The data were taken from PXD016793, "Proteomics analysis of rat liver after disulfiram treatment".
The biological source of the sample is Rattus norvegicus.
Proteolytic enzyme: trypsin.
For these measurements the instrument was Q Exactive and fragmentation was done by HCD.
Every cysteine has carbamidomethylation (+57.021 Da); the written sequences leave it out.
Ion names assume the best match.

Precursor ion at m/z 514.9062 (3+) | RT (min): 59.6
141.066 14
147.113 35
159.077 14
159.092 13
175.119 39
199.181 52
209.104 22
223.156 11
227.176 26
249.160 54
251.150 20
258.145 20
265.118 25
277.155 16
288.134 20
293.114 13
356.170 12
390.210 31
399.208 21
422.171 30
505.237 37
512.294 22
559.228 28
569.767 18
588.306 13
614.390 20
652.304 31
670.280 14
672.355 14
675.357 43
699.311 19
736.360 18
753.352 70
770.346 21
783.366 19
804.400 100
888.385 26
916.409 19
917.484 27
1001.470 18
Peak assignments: nothing assigned
First choice: no confident match
Observed mass: 1541.697 Da